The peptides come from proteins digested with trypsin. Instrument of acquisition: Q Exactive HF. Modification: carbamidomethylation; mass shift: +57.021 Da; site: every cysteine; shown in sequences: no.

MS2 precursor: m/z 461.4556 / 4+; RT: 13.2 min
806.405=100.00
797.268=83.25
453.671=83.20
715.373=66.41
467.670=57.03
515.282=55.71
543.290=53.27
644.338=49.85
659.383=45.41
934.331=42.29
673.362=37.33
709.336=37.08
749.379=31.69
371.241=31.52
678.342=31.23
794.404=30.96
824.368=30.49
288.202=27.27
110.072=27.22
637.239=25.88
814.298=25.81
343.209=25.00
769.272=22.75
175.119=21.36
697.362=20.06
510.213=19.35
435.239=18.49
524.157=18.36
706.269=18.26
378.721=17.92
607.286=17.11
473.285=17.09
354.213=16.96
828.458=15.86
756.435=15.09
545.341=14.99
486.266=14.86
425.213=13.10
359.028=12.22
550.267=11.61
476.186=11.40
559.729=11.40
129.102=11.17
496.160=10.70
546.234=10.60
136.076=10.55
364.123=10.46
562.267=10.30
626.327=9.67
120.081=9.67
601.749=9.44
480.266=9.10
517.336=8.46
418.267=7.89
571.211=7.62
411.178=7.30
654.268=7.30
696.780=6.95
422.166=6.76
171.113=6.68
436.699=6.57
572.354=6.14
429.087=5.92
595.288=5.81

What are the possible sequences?
QDHCLCHLATGDM[Oxidation]LR
Match probability: 99%
Also possible: n/a

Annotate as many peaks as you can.
110.07 immonium H
175.12 y1+
288.20 y2+
364.12 b3-NH3+
371.24 y3-CH4SO+
411.18 int. HCL
435.24 y3+
467.67 b7-NH3++
476.19 b7++
486.27 y4-CH4SO+
524.16 b4-NH3+
543.29 y5-CH4SO+
550.27 y4+
559.73 b9-NH3++
571.21 int. HCLC
607.29 y5+
637.24 b5-NH3+
644.34 y6-CH4SO+
654.27 b5+
715.37 y7-CH4SO+
797.27 b6-NH3+
814.30 b6+
828.46 y8-CH4SO+
934.33 b7-NH3+